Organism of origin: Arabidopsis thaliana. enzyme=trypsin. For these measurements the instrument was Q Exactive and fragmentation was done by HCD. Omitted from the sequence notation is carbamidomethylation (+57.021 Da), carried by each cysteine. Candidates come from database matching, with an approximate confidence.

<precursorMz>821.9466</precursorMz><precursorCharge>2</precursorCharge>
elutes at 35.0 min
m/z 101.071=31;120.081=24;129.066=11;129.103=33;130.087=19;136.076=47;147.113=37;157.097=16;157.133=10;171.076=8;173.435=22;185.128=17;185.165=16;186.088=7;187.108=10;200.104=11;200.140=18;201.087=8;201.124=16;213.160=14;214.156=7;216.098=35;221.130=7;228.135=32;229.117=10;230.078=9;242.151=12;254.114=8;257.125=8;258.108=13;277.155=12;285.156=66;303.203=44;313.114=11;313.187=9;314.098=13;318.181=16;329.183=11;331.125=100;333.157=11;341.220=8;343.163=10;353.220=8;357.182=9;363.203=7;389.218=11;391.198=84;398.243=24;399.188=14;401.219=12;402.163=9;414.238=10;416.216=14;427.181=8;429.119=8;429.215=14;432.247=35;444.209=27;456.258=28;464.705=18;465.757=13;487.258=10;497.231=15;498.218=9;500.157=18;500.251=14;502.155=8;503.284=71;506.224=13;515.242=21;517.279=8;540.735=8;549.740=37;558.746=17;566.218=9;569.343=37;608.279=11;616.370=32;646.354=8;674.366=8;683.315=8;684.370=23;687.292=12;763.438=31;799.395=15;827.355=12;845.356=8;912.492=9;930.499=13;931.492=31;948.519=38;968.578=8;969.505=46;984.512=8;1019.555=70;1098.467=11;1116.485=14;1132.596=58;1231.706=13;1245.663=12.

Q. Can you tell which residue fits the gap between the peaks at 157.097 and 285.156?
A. Gap: 128.059 | Match: glutamine (Q) | Residue mass: 128.059

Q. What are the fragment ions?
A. 456.258 is y4 | 569.343 is y5 +L | 684.370 is y6 +D | 799.395 is y7 +D | 912.492 is y8 +L | 969.505 is y9 +G | 1245.663 is y11 +LY | 157.097 is b2 +GV | 285.156 is b3 +Q | 398.243 is b4 +L | 391.198 is y7-H2O++ | 129.103 is a2 | 341.220 is internal VQL | 101.071 is immonium Q | 136.076 is immonium Y

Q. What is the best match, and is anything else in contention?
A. GVQLLYGLDDLPRPS (0.99)